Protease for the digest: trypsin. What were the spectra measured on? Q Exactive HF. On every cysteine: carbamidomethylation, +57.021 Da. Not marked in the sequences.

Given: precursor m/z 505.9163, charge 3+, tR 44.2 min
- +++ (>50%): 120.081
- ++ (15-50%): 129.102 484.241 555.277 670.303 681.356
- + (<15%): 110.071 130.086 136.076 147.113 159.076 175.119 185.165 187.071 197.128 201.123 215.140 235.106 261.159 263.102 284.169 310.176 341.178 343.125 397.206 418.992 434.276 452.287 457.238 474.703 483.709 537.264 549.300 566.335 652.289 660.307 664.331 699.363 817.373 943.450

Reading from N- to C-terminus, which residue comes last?
K (lysine).

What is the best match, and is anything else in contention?
EIKVNDFDASSYK
Conf.: 0.99

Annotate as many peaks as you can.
{"120.081": "F immonium", "129.102": "y1-H2O", "130.086": "y1-NH3", "136.076": "Y immonium", "147.113": "y1", "159.076": "internal AS", "187.071": "internal DA", "215.140": "a2", "235.106": "internal DF-CO", "263.102": "internal DF", "310.176": "y2", "341.178": "b6-H2O(2+)", "397.206": "y3", "452.287": "b4-H2O", "457.238": "internal KVND", "484.241": "y4", "537.264": "y5-H2O", "555.277": "y5", "652.289": "y6-H2O", "670.303": "y6", "681.356": "b6-H2O", "699.363": "b6", "817.373": "y7", "943.450": "b8-H2O"}

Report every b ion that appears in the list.
b6.

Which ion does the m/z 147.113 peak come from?
Peak m/z 147.113 -> y1: the last residue (K), charge 1+.